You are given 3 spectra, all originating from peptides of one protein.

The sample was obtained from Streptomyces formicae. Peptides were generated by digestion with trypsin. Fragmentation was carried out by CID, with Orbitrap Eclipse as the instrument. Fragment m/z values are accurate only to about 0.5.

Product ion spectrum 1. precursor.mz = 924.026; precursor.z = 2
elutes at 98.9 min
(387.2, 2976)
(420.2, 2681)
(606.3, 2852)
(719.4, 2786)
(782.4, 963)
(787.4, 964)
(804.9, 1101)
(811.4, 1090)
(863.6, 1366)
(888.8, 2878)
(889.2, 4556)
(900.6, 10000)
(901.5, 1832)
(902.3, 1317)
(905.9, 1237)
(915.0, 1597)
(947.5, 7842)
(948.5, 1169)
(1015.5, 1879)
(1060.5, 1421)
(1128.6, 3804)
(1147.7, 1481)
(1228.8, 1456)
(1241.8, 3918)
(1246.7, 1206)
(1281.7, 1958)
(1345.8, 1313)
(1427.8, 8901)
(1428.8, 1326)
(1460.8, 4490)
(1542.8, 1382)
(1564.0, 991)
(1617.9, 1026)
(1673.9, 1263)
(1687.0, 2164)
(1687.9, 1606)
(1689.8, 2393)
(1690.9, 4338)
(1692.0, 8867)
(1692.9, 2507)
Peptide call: [TMTpro]-DGEIIDLSVVDLVR
Estimated confidence: confident
What each peak is: {"y3": 387.2, "b1": 420.2, "b3": 606.3, "b4": 719.4, "y7": 787.4, "y8": 900.6, "y8 13C": 901.5, "precursor-18(2+)": 915.0, "b6": 947.5, "b6 13C": 948.5, "y9": 1015.5, "b7": 1060.5, "y10": 1128.6, "b8": 1147.7, "y11": 1241.8, "b9": 1246.7, "b10": 1345.8, "y13": 1427.8, "y13 13C": 1428.8, "b11": 1460.8}

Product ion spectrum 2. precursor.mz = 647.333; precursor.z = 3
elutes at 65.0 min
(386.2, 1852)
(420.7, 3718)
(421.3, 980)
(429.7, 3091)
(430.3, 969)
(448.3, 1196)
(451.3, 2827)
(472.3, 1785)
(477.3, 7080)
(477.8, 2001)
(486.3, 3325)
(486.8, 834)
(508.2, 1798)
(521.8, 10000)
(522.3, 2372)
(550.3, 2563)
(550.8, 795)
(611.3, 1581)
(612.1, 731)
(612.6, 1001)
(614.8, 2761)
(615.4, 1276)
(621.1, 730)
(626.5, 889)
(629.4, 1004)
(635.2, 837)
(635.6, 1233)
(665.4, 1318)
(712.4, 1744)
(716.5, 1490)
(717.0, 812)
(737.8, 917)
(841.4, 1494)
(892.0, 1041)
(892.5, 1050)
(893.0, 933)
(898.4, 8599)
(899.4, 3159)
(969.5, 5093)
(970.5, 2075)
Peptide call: [TMTpro]-HTVESLAGETYWSR
Estimated confidence: confident
What each peak is: {"b4(2+)": 386.2, "b5(2+)": 429.7, "y3": 448.3, "b6(2+)": 486.3, "b7(2+)": 521.8, "b8(2+)": 550.3, "y4": 611.3, "b9(2+)": 614.8, "b10(2+)": 665.4, "y5": 712.4, "y6": 841.4, "y7": 898.4, "y7 13C": 899.4, "y8": 969.5, "y8 13C": 970.5}

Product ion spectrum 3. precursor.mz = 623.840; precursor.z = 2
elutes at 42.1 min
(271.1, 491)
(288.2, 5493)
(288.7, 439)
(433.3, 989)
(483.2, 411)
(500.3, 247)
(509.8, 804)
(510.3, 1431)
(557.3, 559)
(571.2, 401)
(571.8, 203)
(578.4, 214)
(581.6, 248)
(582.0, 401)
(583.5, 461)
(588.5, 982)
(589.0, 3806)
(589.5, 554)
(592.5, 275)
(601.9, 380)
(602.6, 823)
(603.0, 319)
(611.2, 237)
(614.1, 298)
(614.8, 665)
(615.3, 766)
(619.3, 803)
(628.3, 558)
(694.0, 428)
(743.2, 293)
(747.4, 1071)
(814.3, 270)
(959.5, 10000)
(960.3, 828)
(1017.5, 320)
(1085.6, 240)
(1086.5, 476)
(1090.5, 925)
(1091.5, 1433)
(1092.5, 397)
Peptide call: [TMTpro]-QADGAPDLR
Estimated confidence: confident
What each peak is: {"y2-17": 271.1, "y2": 288.2, "b1": 433.3, "y4-17": 483.2, "y4": 500.3, "y5": 571.2, "y6-17": 611.2, "b3": 619.3, "y6": 628.3, "b5": 747.4, "y8": 814.3, "b7": 959.5, "b7 13C": 960.3}

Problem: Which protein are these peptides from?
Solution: Catalase (KY5_1531c, A0A291Q4C0).

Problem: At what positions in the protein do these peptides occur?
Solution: QADGAPDLR (104-112), HTVESLAGETYWSR (190-203), DGEIIDLSVVDLVR (801-814).

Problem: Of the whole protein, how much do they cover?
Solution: The coverage comes to 37 of 964 residues, or 4%.